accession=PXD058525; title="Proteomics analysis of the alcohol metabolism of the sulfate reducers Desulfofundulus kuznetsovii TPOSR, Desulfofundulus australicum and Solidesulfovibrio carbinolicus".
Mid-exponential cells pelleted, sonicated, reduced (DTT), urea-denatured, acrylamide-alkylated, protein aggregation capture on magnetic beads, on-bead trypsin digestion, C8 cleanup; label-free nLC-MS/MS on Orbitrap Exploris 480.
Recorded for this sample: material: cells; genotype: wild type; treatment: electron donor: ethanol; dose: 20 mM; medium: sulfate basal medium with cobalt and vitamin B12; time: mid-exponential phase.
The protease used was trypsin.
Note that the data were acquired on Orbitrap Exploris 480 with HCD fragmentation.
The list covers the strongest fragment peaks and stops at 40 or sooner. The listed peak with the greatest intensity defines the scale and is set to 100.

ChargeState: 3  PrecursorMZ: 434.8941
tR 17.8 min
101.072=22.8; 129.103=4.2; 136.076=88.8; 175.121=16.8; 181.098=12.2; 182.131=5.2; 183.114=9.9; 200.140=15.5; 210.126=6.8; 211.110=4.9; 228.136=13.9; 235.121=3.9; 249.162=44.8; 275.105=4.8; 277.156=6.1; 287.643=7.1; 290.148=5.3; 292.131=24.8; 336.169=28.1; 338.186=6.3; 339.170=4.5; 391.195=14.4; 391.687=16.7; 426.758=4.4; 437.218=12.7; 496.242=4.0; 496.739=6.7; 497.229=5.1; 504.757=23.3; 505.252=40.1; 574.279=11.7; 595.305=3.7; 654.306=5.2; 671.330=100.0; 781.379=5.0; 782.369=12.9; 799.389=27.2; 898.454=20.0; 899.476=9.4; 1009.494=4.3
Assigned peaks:
y5: 671.33
Y immonium: 136.08
a2: 249.16
y8-NH3^2: 505.25
y5^2: 336.17
y6: 799.39
int YQ: 292.13
y8-H2O^2: 504.76
Q immonium: 101.07
y7: 898.45
y1: 175.12
y6-NH3^2: 391.69
int QV-CO: 200.14
y6-H2O^2: 391.20
int QV: 228.14
y6-NH3: 782.37
y3: 437.22
y4: 574.28
y4^2: 287.64
b2: 277.16
y2: 290.15
y5-NH3: 654.31
y6-H2O: 781.38
y8-NH3: 1009.49
int PH: 235.12
Candidate peptides:
  LYQVQPHFDR [very high, 99%]
Modifications: none
Precursor neutral mass: 1301.660 Da